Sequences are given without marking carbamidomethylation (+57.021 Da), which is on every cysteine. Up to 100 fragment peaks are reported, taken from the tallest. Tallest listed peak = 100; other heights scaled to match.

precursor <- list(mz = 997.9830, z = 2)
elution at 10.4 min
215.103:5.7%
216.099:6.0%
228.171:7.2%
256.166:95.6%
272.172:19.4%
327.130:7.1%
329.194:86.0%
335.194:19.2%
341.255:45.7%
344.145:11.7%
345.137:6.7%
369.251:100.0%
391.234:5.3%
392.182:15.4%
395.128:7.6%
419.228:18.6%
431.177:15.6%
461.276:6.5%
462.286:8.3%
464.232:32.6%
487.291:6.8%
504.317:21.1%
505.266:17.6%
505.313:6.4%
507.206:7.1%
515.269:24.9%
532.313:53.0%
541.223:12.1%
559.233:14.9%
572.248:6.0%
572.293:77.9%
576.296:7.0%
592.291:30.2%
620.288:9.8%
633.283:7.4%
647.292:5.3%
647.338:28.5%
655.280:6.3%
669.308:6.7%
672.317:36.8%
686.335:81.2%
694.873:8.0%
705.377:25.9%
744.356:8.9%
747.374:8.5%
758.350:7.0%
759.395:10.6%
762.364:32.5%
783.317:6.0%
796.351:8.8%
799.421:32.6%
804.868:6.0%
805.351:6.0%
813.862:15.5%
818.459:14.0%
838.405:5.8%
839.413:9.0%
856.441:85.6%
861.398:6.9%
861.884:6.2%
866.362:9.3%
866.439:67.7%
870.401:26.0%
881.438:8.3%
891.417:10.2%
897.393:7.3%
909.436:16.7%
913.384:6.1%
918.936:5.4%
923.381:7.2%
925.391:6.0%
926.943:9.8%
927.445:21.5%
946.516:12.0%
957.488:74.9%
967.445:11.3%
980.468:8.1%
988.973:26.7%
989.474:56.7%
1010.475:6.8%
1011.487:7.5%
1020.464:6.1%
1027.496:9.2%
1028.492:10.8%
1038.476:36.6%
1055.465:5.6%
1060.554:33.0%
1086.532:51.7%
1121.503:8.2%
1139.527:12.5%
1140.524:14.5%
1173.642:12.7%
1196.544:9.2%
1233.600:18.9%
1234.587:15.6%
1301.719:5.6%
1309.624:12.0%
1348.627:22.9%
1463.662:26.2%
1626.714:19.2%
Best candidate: AALIYDDFETGLNGWGPR (prob. 0.99)
Mass error: -1.0 ppm | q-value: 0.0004 | Termini: one end was not made by the enzyme | Residues whose order the peaks leave open: P17-R18
Labelled peaks: 228.171 is a3; 256.166 is b3; 272.172 is y2; 329.194 is y3; 341.255 is a4; 369.251 is b4; 392.182 is internal-IYD; 461.276 is internal-ALIY; 504.317 is a5; 505.266 is internal-LIYD; 507.206 is internal-IYDD; 515.269 is y4; 532.313 is b5; 572.293 is y5; 647.338 is b6; 669.308 is y6-NH3; 686.335 is y6; 744.356 is b7-H2O; 762.364 is b7; 799.421 is y7; 805.351 is y14-NH3++; 813.862 is y14++; 839.413 is y8-NH3; 856.441 is y8; 861.398 is y15-H2O++; 861.884 is y15-NH3++; 870.401 is y15++; 881.438 is a8; 891.417 is b8-H2O; 909.436 is b8; 926.943 is y16++; 927.445 is y16++ iso1; 957.488 is y9; 988.973 is prec-H2O++; 989.474 is prec-NH3++; 1010.475 is a9; 1011.487 is a9 iso1; 1020.464 is b9-H2O; 1038.476 is b9; 1086.532 is y10; 1121.503 is b10-H2O; 1139.527 is b10; 1140.524 is b10 iso1; 1196.544 is b11; 1233.600 is y11; 1309.624 is b12; 1348.627 is y12; 1463.662 is y13; 1626.714 is y14

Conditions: The biological source of the sample is Acetivibrio thermocellus DSM 2360. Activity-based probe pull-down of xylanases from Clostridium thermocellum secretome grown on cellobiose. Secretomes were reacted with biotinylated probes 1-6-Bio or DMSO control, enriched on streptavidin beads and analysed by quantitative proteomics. Sample conditions: strain: DSM 2360; material: secretome; medium: MTC medium with cellobiose. Proteolytic enzyme: trypsin. Measured on timsTOF HT.